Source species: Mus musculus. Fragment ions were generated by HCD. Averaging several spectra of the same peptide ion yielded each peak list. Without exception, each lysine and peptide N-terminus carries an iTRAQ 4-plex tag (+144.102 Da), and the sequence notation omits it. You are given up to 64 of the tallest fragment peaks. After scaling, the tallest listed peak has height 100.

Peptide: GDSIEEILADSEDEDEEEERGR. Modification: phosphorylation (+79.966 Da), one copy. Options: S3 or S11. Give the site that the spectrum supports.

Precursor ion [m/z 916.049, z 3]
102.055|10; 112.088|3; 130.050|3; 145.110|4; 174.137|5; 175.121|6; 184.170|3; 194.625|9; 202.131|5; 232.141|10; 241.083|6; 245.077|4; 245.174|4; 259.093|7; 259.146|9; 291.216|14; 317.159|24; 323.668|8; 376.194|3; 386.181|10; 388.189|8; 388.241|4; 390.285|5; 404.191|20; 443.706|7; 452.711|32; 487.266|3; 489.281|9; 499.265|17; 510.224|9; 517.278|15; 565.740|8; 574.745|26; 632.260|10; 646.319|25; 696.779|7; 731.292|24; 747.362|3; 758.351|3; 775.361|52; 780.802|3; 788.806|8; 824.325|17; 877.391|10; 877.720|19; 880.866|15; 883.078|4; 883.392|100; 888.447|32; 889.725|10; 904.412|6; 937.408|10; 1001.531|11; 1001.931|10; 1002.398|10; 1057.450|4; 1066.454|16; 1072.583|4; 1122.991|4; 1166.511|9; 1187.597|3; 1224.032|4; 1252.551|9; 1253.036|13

The site is S11, that is, GDSIEEILADS[Phospho]EDEDEEEERGR. Compatible with b3 at 404.191, b7 at 888.447 and b8 at 1001.531: S11. Not compatible: S3.

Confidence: very strong, 99%
Ions assigned:
mz,ion
175.121,y1
232.141,y2
388.241,y3
194.625,y3++
259.146,y4++
323.668,y5++
388.189,y6++
904.412,y7
452.711,y7++
510.224,y8++
574.745,y9++
632.260,y10++
696.779,y11++
202.131,b1
317.159,b2
404.191,b3
517.278,b4
646.319,b5
775.361,b6
888.447,b7
1001.531,b8
1187.597,b10
758.351,y6-NH3
443.706,y7-H2O++
565.740,y9-H2O++
731.292,y12-H3PO4++
788.806,y13-H3PO4++
824.325,y14-H3PO4++
880.866,y15-H3PO4++
937.408,y16-H3PO4++
1001.931,y17-H3PO4++
1066.454,y18-H3PO4++
1122.991,y19-H3PO4++
1166.511,y20-H3PO4++
1224.032,y21-H3PO4++
386.181,b3-H2O
499.265,b4-H2O
174.137,a1
376.194,a3
489.281,a4
747.362,a6
883.392,prec-H3PO4+++
241.083,EE-H2O internal
245.077,ED internal
259.093,EE internal
102.055,immonium E
112.088,immonium R-NH3
145.110,intact tag